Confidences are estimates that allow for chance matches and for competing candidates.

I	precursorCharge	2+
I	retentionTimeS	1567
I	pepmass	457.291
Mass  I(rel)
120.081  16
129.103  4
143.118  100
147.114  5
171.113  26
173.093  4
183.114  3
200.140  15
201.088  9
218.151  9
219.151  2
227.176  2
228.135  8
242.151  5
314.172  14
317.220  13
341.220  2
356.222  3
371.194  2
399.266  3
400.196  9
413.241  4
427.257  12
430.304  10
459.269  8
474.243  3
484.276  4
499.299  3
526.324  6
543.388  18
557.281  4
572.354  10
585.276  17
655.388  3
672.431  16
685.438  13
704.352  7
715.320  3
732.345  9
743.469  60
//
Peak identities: 147.114 -> y1 +K; 218.151 -> y2 +A; 317.220 -> y3 +V; 430.304 -> y4 +I; 543.388 -> y5 +I; 672.431 -> y6 +E; 743.469 -> y7 +A; 171.113 -> b2 +GI; 242.151 -> b3 +A; 371.194 -> b4 +E; 484.276 -> b5 +I; 129.103 -> y1-H2O; 200.140 -> y2-H2O; 143.118 -> a2; 173.093 -> int. AE-CO; 201.088 -> int. AE; 227.176 -> int. II; 314.172 -> int. IAE; 356.222 -> int. EII; 427.257 -> int. IAEI
First choice: GIAEIIVAK
Chance of being right: 0.99
Elemental formula: C42H76N10O12; Share of listed intensity explained: 71%; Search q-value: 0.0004; Residues whose order the peaks leave open: G1-I2

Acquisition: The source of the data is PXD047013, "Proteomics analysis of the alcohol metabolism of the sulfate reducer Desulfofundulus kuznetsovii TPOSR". The sample is from Desulfofundulus sp. TPOSR. Sample conditions: strain: TPOSR (DSM 110707); genome: GCF_011393055.1; material: cells; treatment: lactate (20 mM) as electron donor; time: mid-exponential phase. Protein cleavage by trypsin. Tandem mass spectra were obtained on Orbitrap Exploris 480 by means of HCD fragmentation.